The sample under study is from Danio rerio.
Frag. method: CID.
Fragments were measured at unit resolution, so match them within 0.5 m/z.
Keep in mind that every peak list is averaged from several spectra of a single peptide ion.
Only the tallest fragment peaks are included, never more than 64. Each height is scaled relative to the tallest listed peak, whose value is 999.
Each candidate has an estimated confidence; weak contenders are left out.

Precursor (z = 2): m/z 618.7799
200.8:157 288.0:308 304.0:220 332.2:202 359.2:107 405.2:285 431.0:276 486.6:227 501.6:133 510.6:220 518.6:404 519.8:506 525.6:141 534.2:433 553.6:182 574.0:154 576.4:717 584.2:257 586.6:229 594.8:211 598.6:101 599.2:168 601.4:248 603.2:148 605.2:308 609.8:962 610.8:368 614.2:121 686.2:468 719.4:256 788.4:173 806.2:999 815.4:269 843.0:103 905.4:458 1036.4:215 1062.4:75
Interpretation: AEMVSNAETER [99%]
Modifications: none; Elemental formula: C48H81N15O21S; Calculated mass: 1235.5452 Da; Intensity explained: 58%
Fragment annotation:
200.8	b2+
304.0	y2+ or a3+
332.2	b3+
405.2	y3+
431.0	b4+
518.6	y9++
534.2	y4+
605.2	y5+
609.8	parent-H2O++
614.2	b6-H2O+
686.2	b7-NH3+
719.4	y6+
788.4	y7-H2O+
806.2	y7+
815.4	b8-NH3+
905.4	y8+
1036.4	y9+
1062.4	b10+